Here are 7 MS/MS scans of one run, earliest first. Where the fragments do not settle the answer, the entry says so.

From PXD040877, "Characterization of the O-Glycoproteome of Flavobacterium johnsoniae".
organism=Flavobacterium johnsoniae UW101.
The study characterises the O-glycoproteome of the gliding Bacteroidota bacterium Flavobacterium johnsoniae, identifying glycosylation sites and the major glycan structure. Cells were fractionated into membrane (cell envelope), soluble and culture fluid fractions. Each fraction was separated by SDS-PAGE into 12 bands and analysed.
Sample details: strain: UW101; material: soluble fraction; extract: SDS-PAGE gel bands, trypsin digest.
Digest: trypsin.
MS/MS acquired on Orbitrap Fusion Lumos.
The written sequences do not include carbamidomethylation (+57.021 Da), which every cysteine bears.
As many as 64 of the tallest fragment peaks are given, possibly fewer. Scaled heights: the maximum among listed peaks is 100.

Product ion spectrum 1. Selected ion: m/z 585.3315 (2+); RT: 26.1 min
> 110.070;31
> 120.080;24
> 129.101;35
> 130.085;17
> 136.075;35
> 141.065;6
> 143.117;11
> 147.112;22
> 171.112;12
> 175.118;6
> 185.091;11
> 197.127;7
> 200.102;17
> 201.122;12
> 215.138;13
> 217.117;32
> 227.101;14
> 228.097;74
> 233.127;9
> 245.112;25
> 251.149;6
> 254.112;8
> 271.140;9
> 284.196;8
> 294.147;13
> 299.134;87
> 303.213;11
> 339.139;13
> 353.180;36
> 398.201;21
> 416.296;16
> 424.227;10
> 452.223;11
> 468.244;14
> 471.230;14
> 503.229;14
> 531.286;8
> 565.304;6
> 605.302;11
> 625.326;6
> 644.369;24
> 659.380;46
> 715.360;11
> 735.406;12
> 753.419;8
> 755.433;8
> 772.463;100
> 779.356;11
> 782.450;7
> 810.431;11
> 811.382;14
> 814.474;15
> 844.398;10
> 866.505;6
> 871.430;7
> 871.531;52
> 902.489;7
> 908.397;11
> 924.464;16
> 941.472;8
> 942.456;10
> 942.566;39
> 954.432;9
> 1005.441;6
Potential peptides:
- [+26.0157]-SNAVINEIRK: 85%
Monoisotopic mass: 1168.6564 Da
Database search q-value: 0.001
From protein: UspA domain protein (Fjoh_3232, A5FEX1)
Peak assignments:
> 110.070;31 "n/a"
> 120.080;24 "n/a"
> 129.101;35 "y1-H2O+"
> 130.085;17 "y1-NH3+"
> 136.075;35 "n/a"
> 141.065;6 "n/a"
> 143.117;11 "int. AV-CO"
> 147.112;22 "y1+"
> 171.112;12 "int. AV"
> 175.118;6 "n/a"
> 185.091;11 "n/a"
> 197.127;7 "n/a"
> 200.102;17 "a2+"
> 201.122;12 "n/a"
> 215.138;13 "n/a"
> 217.117;32 "n/a"
> 227.101;14 "n/a"
> 228.097;74 "b2+"
> 233.127;9 "n/a"
> 245.112;25 "n/a"
> 251.149;6 "n/a"
> 254.112;8 "n/a"
> 271.140;9 "a3+"
> 284.196;8 "int. AVI"
> 294.147;13 "n/a"
> 299.134;87 "b3+"
> 303.213;11 "y2+"
> 339.139;13 "n/a"
> 353.180;36 "n/a"
> 398.201;21 "b4+"
> 416.296;16 "y3+"
> 424.227;10 "n/a"
> 452.223;11 "n/a"
> 468.244;14 "n/a"
> 471.230;14 "n/a"
> 503.229;14 "n/a"
> 531.286;8 "n/a"
> 565.304;6 "n/a"
> 605.302;11 "n/a"
> 625.326;6 "b6+"
> 644.369;24 "n/a"
> 659.380;46 "y5+"
> 715.360;11 "n/a"
> 735.406;12 "n/a"
> 753.419;8 "n/a"
> 755.433;8 "y6-NH3+"
> 772.463;100 "y6+"
> 779.356;11 "n/a"
> 782.450;7 "n/a"
> 810.431;11 "n/a"
> 811.382;14 "n/a"
> 814.474;15 "n/a"
> 844.398;10 "n/a"
> 866.505;6 "n/a"
> 871.430;7 "n/a"
> 871.531;52 "y7+"
> 902.489;7 "n/a"
> 908.397;11 "n/a"
> 924.464;16 "n/a"
> 941.472;8 "n/a"
> 942.456;10 "n/a"
> 942.566;39 "y8+"
> 954.432;9 "n/a"
> 1005.441;6 "n/a"

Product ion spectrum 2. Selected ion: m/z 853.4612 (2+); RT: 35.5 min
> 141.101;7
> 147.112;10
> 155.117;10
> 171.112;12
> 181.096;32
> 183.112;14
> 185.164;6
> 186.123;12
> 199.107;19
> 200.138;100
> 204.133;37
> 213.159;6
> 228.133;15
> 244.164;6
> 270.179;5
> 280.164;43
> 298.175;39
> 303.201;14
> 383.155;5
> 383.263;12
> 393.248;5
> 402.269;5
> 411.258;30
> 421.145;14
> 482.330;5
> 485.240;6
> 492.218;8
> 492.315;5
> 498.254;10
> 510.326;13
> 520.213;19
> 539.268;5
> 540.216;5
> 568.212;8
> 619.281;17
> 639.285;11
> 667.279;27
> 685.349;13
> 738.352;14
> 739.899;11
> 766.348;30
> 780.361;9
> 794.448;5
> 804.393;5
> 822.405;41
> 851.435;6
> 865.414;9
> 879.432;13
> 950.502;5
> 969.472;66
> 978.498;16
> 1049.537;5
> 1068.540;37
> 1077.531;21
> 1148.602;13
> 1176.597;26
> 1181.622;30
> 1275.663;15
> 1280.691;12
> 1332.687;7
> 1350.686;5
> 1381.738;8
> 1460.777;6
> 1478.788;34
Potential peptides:
- NIPTVLVFHN[-17.0265]GEVVGK: 70%
Peak assignments:
> 141.101;7 "n/a"
> 147.112;10 "y1+"
> 155.117;10 "n/a"
> 171.112;12 "int. PT-CO"
> 181.096;32 "int. PT-H2O"
> 183.112;14 "n/a"
> 185.164;6 "int. VL-CO"
> 186.123;12 "y2-H2O+"
> 199.107;19 "int. PT"
> 200.138;100 "a2+"
> 204.133;37 "y2+"
> 213.159;6 "int. VL"
> 228.133;15 "b2+"
> 244.164;6 "n/a"
> 270.179;5 "n/a"
> 280.164;43 "int. PTV-H2O"
> 298.175;39 "int. PTV"
> 303.201;14 "y3+"
> 383.155;5 "int. N[-17.0265]GEV"
> 383.263;12 "n/a"
> 393.248;5 "n/a"
> 402.269;5 "y4+"
> 411.258;30 "int. IPTV"
> 421.145;14 "int. HN[-17.0265]GE"
> 482.330;5 "n/a"
> 485.240;6 "y9++"
> 492.218;8 "n/a"
> 492.315;5 "n/a"
> 498.254;10 "n/a"
> 510.326;13 "int. PTVLV"
> 520.213;19 "n/a"
> 539.268;5 "n/a"
> 540.216;5 "n/a"
> 568.212;8 "n/a"
> 619.281;17 "n/a"
> 639.285;11 "n/a"
> 667.279;27 "n/a"
> 685.349;13 "y7+"
> 738.352;14 "n/a"
> 739.899;11 "y14++"
> 766.348;30 "n/a"
> 780.361;9 "n/a"
> 794.448;5 "n/a"
> 804.393;5 "y8-H2O+"
> 822.405;41 "y8+"
> 851.435;6 "n/a"
> 865.414;9 "n/a"
> 879.432;13 "n/a"
> 950.502;5 "n/a"
> 969.472;66 "y9+"
> 978.498;16 "n/a"
> 1049.537;5 "n/a"
> 1068.540;37 "y10+"
> 1077.531;21 "n/a"
> 1148.602;13 "n/a"
> 1176.597;26 "n/a"
> 1181.622;30 "y11+"
> 1275.663;15 "n/a"
> 1280.691;12 "y12+"
> 1332.687;7 "n/a"
> 1350.686;5 "n/a"
> 1381.738;8 "y13+"
> 1460.777;6 "y14-H2O+"
> 1478.788;34 "y14+"

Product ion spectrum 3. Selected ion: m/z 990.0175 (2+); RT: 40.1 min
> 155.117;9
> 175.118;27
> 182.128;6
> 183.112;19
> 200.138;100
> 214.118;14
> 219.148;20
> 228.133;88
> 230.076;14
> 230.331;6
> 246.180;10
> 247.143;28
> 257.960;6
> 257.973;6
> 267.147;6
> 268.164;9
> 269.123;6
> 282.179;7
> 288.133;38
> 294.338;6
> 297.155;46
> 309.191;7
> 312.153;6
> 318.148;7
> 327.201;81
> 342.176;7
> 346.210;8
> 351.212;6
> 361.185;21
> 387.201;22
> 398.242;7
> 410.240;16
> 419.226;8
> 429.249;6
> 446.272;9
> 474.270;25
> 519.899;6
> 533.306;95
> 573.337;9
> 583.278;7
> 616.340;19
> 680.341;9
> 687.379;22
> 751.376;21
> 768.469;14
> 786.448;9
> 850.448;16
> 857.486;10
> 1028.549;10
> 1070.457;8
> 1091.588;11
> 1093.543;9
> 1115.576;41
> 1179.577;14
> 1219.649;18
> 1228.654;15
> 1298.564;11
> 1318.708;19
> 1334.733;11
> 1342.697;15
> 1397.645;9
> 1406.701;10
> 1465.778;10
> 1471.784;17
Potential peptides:
- NIVFVNISGNAVAM[+15.9949]PW[+3.9949]VK: 85%
Formula: C90H143N23O25S
Monoisotopic mass: 1978.0346 Da
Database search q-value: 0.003
From protein: Candidate beta-glycosidase Glycoside hydrolase family 3 (Fjoh_3389, A5FEH0)
Peak assignments:
> 155.117;9 "n/a"
> 175.118;27 "n/a"
> 182.128;6 "n/a"
> 183.112;19 "n/a"
> 200.138;100 "a2+"
> 214.118;14 "int. VN"
> 219.148;20 "int. VF-CO"
> 228.133;88 "b2+"
> 230.076;14 "n/a"
> 230.331;6 "n/a"
> 246.180;10 "y2+"
> 247.143;28 "int. VF"
> 257.960;6 "n/a"
> 257.973;6 "n/a"
> 267.147;6 "n/a"
> 268.164;9 "n/a"
> 269.123;6 "n/a"
> 282.179;7 "n/a"
> 288.133;38 "int. PW[+3.9949]"
> 294.338;6 "n/a"
> 297.155;46 "n/a"
> 309.191;7 "b3-H2O+"
> 312.153;6 "n/a"
> 318.148;7 "int. VAM[+15.9949]"
> 327.201;81 "b3+"
> 342.176;7 "int. GNAV"
> 346.210;8 "int. VFV"
> 351.212;6 "n/a"
> 361.185;21 "int. FVN"
> 387.201;22 "int. PW[+3.9949]V"
> 398.242;7 "n/a"
> 410.240;16 "n/a"
> 419.226;8 "y3-NH3+"
> 429.249;6 "n/a"
> 446.272;9 "a4+"
> 474.270;25 "b4+"
> 519.899;6 "n/a"
> 533.306;95 "y4+"
> 573.337;9 "b5+"
> 583.278;7 "n/a"
> 616.340;19 "y5-CH4SO+"
> 680.341;9 "y5+"
> 687.379;22 "b6+"
> 751.376;21 "y6+"
> 768.469;14 "n/a"
> 786.448;9 "y7-CH4SO+"
> 850.448;16 "y7+"
> 857.486;10 "y8-CH4SO+"
> 1028.549;10 "y10-CH4SO+"
> 1070.457;8 "n/a"
> 1091.588;11 "n/a"
> 1093.543;9 "n/a"
> 1115.576;41 "y11-CH4SO+"
> 1179.577;14 "y11+"
> 1219.649;18 "n/a"
> 1228.654;15 "b12+"
> 1298.564;11 "n/a"
> 1318.708;19 "n/a"
> 1334.733;11 "n/a"
> 1342.697;15 "y13-CH4SO+"
> 1397.645;9 "n/a"
> 1406.701;10 "y13+"
> 1465.778;10 "n/a"
> 1471.784;17 "n/a"

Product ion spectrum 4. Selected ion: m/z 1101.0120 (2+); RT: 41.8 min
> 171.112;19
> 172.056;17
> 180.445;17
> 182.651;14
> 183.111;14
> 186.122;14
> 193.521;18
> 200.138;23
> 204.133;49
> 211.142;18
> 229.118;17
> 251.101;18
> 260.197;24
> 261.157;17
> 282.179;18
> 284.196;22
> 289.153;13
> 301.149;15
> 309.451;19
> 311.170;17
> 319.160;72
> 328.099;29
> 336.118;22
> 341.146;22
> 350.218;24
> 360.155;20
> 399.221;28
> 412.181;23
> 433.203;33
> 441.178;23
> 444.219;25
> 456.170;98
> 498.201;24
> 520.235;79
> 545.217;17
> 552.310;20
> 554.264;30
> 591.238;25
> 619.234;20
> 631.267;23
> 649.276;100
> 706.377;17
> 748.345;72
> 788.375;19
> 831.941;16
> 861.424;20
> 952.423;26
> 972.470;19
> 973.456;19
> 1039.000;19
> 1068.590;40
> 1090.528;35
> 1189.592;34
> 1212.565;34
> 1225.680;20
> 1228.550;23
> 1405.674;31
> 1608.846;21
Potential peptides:
- GLLDYSM[+15.9949]SEVTQIVESNN[+0.9840]GK: 98%
Formula: C92H149N23O37S
Monoisotopic mass: 2200.0205 Da
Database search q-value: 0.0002
From protein: CBS domain containing protein (Fjoh_1694, A5FJ94)
Peak assignments:
> 171.112;19 "b2+"
> 172.056;17 "n/a"
> 180.445;17 "n/a"
> 182.651;14 "n/a"
> 183.111;14 "n/a"
> 186.122;14 "y2-H2O+"
> 193.521;18 "n/a"
> 200.138;23 "n/a"
> 204.133;49 "y2+"
> 211.142;18 "n/a"
> 229.118;17 "int. LD"
> 251.101;18 "int. YS"
> 260.197;24 "n/a"
> 261.157;17 "n/a"
> 282.179;18 "n/a"
> 284.196;22 "b3+"
> 289.153;13 "n/a"
> 301.149;15 "y3-H2O+"
> 309.451;19 "n/a"
> 311.170;17 "n/a"
> 319.160;72 "y3+"
> 328.099;29 "n/a"
> 336.118;22 "n/a"
> 341.146;22 "n/a"
> 350.218;24 "n/a"
> 360.155;20 "n/a"
> 399.221;28 "b4+"
> 412.181;23 "n/a"
> 433.203;33 "y4+"
> 441.178;23 "n/a"
> 444.219;25 "n/a"
> 456.170;98 "n/a"
> 498.201;24 "n/a"
> 520.235;79 "y5+"
> 545.217;17 "n/a"
> 552.310;20 "n/a"
> 554.264;30 "n/a"
> 591.238;25 "n/a"
> 619.234;20 "n/a"
> 631.267;23 "y6-H2O+"
> 649.276;100 "y6+"
> 706.377;17 "n/a"
> 748.345;72 "y7+"
> 788.375;19 "n/a"
> 831.941;16 "n/a"
> 861.424;20 "y8+"
> 952.423;26 "n/a"
> 972.470;19 "n/a"
> 973.456;19 "n/a"
> 1039.000;19 "n/a"
> 1068.590;40 "n/a"
> 1090.528;35 "y10+"
> 1189.592;34 "y11+"
> 1212.565;34 "n/a"
> 1225.680;20 "n/a"
> 1228.550;23 "n/a"
> 1405.674;31 "y13+"
> 1608.846;21 "n/a"

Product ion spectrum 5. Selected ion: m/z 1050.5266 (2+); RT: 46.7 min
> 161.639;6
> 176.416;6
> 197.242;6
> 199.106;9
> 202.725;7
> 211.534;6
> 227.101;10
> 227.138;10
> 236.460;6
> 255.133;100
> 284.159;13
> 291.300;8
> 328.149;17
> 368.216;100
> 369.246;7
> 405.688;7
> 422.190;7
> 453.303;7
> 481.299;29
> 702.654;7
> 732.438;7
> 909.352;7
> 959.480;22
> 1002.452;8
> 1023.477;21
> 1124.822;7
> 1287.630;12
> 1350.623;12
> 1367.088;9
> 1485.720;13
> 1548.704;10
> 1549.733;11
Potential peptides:
- [+26.0157]-IDILAPTPETPSMTM[+15.9949]ALEK: 20%
- [+26.0157]-IDILAPTPETPSM[+15.9949]TMALEK: 15%
The fragments leave the site open.
Peak assignments (top candidate):
> 161.639;6 "n/a"
> 176.416;6 "n/a"
> 197.242;6 "n/a"
> 199.106;9 "int. PT"
> 202.725;7 "n/a"
> 211.534;6 "n/a"
> 227.101;10 "int. PE"
> 227.138;10 "a2+"
> 236.460;6 "n/a"
> 255.133;100 "b2+"
> 284.159;13 "n/a"
> 291.300;8 "n/a"
> 328.149;17 "int. TPE"
> 368.216;100 "b3+"
> 369.246;7 "n/a"
> 405.688;7 "n/a"
> 422.190;7 "n/a"
> 453.303;7 "a4+"
> 481.299;29 "b4+"
> 702.654;7 "n/a"
> 732.438;7 "n/a"
> 909.352;7 "n/a"
> 959.480;22 "y9-CH4SO+"
> 1002.452;8 "n/a"
> 1023.477;21 "y9+"
> 1124.822;7 "n/a"
> 1287.630;12 "n/a"
> 1350.623;12 "y12+"
> 1367.088;9 "n/a"
> 1485.720;13 "n/a"
> 1548.704;10 "n/a"
> 1549.733;11 "n/a"

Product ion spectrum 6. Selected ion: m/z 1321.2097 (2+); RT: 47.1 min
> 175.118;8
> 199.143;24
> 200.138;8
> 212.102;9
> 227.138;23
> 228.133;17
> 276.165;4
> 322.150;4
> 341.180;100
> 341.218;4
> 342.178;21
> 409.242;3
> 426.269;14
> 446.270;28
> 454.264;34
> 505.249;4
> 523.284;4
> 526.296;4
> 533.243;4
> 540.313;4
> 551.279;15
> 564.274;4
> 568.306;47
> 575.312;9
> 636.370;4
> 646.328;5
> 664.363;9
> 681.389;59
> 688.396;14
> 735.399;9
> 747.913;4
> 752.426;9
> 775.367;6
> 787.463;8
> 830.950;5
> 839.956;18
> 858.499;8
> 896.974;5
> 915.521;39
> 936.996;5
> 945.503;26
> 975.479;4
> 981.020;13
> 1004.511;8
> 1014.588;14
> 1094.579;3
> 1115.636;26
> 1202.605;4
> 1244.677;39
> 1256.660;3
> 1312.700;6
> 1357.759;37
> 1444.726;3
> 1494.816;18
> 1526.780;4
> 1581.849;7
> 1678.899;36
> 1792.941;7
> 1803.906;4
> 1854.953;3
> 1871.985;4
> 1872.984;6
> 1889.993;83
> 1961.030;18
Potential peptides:
- [+26.0157]-SININLAPNPSHLETVGAVIEGITR: 85%
Monoisotopic mass: 2640.4235 Da
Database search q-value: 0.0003
From protein: oxoglutarate dehydrogenase (succinyl-transferring) (kgd, A5FKI2)
Peak assignments:
> 175.118;8 "y1+"
> 199.143;24 "a2+"
> 200.138;8 "int. IN-CO"
> 212.102;9 "int. PN"
> 227.138;23 "b2+"
> 228.133;17 "int. IN"
> 276.165;4 "y2+"
> 322.150;4 "int. PSH"
> 341.180;100 "b3+"
> 341.218;4 "int. INI"
> 342.178;21 "n/a"
> 409.242;3 "n/a"
> 426.269;14 "a4+"
> 446.270;28 "y4+"
> 454.264;34 "b4+"
> 505.249;4 "n/a"
> 523.284;4 "n/a"
> 526.296;4 "n/a"
> 533.243;4 "int. PNPSH"
> 540.313;4 "a5+"
> 551.279;15 "b5-NH3+"
> 564.274;4 "int. PSHLE"
> 568.306;47 "b5+"
> 575.312;9 "y5+"
> 636.370;4 "n/a"
> 646.328;5 "int. PNPSHL"
> 664.363;9 "b6-NH3+"
> 681.389;59 "b6+"
> 688.396;14 "y6+"
> 735.399;9 "b7-NH3+"
> 747.913;4 "y14++"
> 752.426;9 "b7+"
> 775.367;6 "n/a"
> 787.463;8 "y7+"
> 830.950;5 "y16-H2O++"
> 839.956;18 "y16++"
> 858.499;8 "y8+"
> 896.974;5 "y17++"
> 915.521;39 "y9+"
> 936.996;5 "y18-NH3++"
> 945.503;26 "y18++"
> 975.479;4 "n/a"
> 981.020;13 "y19++"
> 1004.511;8 "n/a"
> 1014.588;14 "y10+"
> 1094.579;3 "y21++"
> 1115.636;26 "y11+"
> 1202.605;4 "n/a"
> 1244.677;39 "y12+"
> 1256.660;3 "n/a"
> 1312.700;6 "p-NH3++"
> 1357.759;37 "y13+"
> 1444.726;3 "n/a"
> 1494.816;18 "y14+"
> 1526.780;4 "b14+"
> 1581.849;7 "y15+"
> 1678.899;36 "y16+"
> 1792.941;7 "y17+"
> 1803.906;4 "n/a"
> 1854.953;3 "b18+"
> 1871.985;4 "y18-H2O+"
> 1872.984;6 "y18-NH3+"
> 1889.993;83 "y18+"
> 1961.030;18 "y19+"

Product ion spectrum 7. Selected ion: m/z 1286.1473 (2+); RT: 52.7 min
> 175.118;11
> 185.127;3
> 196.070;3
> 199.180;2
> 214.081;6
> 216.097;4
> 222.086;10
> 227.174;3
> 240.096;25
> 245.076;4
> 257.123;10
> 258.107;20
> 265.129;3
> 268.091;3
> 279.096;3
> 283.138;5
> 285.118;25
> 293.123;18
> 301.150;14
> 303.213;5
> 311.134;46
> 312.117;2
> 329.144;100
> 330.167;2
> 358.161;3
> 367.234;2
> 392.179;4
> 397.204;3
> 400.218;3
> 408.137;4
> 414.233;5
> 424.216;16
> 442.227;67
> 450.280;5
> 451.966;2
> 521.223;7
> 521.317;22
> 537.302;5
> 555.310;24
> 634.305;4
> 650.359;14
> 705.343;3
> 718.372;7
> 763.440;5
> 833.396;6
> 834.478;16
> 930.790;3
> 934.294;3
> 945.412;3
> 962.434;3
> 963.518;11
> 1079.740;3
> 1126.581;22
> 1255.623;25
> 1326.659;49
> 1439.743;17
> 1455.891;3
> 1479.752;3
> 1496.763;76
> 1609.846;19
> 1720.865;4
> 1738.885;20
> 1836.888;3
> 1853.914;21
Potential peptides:
- [+42.0106]-NTAILYDELGLAEYEAIEAFKR: 90%
Formula: C117H179N27O38
Monoisotopic mass: 2570.2904 Da
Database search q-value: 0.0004
From protein: Glucosamine-6-phosphate deaminase (nagB, A5FB65)
Peak assignments:
> 175.118;11 "y1+"
> 185.127;3 "int. AI"
> 196.070;3 "n/a"
> 199.180;2 "int. IL-CO"
> 214.081;6 "n/a"
> 216.097;4 "n/a"
> 222.086;10 "n/a"
> 227.174;3 "int. IL"
> 240.096;25 "b2-H2O+"
> 245.076;4 "int. DE"
> 257.123;10 "n/a"
> 258.107;20 "b2+"
> 265.129;3 "n/a"
> 268.091;3 "n/a"
> 279.096;3 "int. YD"
> 283.138;5 "n/a"
> 285.118;25 "n/a"
> 293.123;18 "n/a"
> 301.150;14 "a3+"
> 303.213;5 "y2+"
> 311.134;46 "b3-H2O+"
> 312.117;2 "b3-NH3+"
> 329.144;100 "b3+"
> 330.167;2 "n/a"
> 358.161;3 "int. DEL"
> 367.234;2 "n/a"
> 392.179;4 "int. LYD"
> 397.204;3 "n/a"
> 400.218;3 "n/a"
> 408.137;4 "int. YDE"
> 414.233;5 "a4+"
> 424.216;16 "b4-H2O+"
> 442.227;67 "b4+"
> 450.280;5 "y3+"
> 451.966;2 "n/a"
> 521.223;7 "int. LYDE"
> 521.317;22 "y4+"
> 537.302;5 "b5-H2O+"
> 555.310;24 "b5+"
> 634.305;4 "n/a"
> 650.359;14 "y5+"
> 705.343;3 "n/a"
> 718.372;7 "b6+"
> 763.440;5 "y6+"
> 833.396;6 "b7+"
> 834.478;16 "y7+"
> 930.790;3 "n/a"
> 934.294;3 "n/a"
> 945.412;3 "b8-NH3+"
> 962.434;3 "b8+"
> 963.518;11 "y8+"
> 1079.740;3 "n/a"
> 1126.581;22 "y9+"
> 1255.623;25 "y10+"
> 1326.659;49 "y11+"
> 1439.743;17 "y12+"
> 1455.891;3 "n/a"
> 1479.752;3 "n/a"
> 1496.763;76 "y13+"
> 1609.846;19 "y14+"
> 1720.865;4 "y15-H2O+"
> 1738.885;20 "y15+"
> 1836.888;3 "y16-NH3+"
> 1853.914;21 "y16+"